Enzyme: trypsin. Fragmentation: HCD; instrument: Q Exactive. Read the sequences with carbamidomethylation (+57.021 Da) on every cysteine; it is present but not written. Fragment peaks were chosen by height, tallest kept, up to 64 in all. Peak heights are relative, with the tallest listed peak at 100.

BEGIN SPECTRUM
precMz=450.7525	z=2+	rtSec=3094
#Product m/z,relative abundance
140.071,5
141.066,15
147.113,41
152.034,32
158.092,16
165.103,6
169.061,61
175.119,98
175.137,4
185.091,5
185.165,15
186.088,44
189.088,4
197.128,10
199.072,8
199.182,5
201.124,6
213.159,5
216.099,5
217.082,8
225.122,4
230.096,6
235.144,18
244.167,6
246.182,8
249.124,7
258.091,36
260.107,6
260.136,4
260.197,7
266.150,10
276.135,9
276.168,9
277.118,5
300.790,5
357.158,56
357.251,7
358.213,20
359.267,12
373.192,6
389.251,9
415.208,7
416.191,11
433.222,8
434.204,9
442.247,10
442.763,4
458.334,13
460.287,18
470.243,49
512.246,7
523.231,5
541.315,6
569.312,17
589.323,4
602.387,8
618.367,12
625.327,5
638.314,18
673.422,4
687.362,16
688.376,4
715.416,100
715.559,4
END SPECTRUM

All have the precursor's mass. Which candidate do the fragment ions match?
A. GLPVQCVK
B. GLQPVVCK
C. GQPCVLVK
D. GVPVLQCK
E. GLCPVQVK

C
b and y ions that find a matching peak: 2 for A, 1 for B, 8 for C, 1 for D and 2 for E.

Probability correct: 99%
Peak labels:
147.113	y(1)
158.092	a(2)
169.061	b(2)-NH3
186.088	b(2)
246.182	y(2)
357.158	internal-PCV
358.213	y(6) 2+
359.267	y(3)
373.192	internal-CVL
458.334	y(4)
470.243	internal-PCVL
569.312	internal-PCVLV
618.367	y(5)
715.416	y(6)